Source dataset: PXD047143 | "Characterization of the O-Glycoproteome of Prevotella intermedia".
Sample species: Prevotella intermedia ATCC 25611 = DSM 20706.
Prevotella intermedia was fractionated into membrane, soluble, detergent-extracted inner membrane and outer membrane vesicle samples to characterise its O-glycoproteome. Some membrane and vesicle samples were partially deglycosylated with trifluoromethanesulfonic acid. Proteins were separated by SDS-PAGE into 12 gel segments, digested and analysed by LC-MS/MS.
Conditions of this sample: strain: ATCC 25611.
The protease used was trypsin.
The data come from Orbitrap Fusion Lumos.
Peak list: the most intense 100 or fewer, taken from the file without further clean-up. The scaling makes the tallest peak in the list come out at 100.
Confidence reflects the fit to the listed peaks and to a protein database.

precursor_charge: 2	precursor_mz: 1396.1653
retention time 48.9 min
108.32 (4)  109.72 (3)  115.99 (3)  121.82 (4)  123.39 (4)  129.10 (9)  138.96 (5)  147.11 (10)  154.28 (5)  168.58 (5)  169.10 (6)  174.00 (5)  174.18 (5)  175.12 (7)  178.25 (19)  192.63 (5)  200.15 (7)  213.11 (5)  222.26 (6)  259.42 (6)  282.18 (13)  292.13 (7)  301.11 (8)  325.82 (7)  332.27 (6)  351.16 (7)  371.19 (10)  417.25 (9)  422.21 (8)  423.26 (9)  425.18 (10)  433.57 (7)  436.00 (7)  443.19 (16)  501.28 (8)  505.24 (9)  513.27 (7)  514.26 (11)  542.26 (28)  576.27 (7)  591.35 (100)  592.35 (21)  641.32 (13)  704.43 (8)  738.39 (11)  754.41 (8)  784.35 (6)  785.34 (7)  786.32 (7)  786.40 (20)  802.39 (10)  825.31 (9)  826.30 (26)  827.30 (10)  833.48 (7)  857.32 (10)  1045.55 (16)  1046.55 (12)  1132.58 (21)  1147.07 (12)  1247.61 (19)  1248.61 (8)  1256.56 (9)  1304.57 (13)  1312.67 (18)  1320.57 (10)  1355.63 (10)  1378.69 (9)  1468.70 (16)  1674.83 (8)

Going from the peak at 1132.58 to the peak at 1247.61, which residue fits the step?
Subtraction gives 115.03, which matches the residue mass of aspartate (D) (115.03).

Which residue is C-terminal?
Lysine (K)

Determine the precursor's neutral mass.
In daltons, 2790.316, from (m/z − 1.00728) × 2.

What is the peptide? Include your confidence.
AAQGDVVITM[+15.9949]DADLQDSPDEIPALYK [99%]

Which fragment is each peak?
147.11 -> y1, 423.26 -> y3, 591.35 -> y5, 704.43 -> y6, 833.48 -> y7, 1045.55 -> y9, 1132.58 -> y10, 1247.61 -> y11, 802.39 -> y14^2, 1674.83 -> y15, 443.19 -> b5, 542.26 -> b6, 641.32 -> b7, 754.41 -> b8, 129.10 -> y1-H2O, 425.18 -> b5-H2O, 514.26 -> a6, 282.18 -> int(IPA), 301.11 -> int(QGD), 371.19 -> int(GDVV), 592.35 -> y5 isotope, 1046.55 -> y9 isotope, 1248.61 -> y11 isotope

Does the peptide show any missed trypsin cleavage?
None present.

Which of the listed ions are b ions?
b5, b6, b7 and b8.

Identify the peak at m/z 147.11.
The peak at m/z 147.11 is the ion y1, which here means the last residue (K), charge 1+.